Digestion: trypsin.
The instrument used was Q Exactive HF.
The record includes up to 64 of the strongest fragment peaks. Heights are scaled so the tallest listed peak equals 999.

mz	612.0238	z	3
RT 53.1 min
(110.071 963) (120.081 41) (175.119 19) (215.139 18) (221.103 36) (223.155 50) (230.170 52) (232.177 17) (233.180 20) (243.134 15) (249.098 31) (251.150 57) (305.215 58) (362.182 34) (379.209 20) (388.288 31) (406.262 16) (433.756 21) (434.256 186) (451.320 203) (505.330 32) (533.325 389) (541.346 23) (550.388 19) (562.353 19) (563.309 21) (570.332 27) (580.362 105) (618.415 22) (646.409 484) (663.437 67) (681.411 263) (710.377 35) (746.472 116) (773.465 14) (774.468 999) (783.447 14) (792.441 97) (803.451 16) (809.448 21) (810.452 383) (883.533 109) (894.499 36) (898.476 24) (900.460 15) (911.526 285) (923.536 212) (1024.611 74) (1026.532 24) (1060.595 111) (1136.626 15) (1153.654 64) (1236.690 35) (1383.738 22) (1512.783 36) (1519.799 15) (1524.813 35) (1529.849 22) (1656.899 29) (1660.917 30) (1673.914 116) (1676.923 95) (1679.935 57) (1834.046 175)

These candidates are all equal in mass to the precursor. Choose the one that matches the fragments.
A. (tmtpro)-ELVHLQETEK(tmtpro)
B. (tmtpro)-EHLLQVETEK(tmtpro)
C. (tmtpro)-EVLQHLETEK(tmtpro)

C, sequence (tmtpro)-EVLQHLETEK(tmtpro). Matched b and y ions stand at 9 for A, 8 for B and 14 for C.

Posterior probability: 0.99
Annotation: 451.320 is y1, 580.362 is y2, 681.411 is y3, 810.452 is y4, 923.536 is y5, 1060.595 is y6, 434.256 is b1, 533.325 is b2, 646.409 is b3, 774.468 is b4, 911.526 is b5, 1024.611 is b6, 1153.654 is b7, 1383.738 is b9, 562.353 is y2-H2O, 792.441 is y4-H2O, 894.499 is b5-NH3, 1136.626 is b7-NH3, 1236.690 is b8-H2O, 406.262 is a1, 505.330 is a2, 618.415 is a3, 746.472 is a4, 883.533 is a5, 1834.046 is p, 215.139 is int(LE-CO), 223.155 is int(HL-CO), 243.134 is int(LE), 251.150 is int(HL), 379.209 is int(LQH), 110.071 is H immonium, 305.215 is tag ion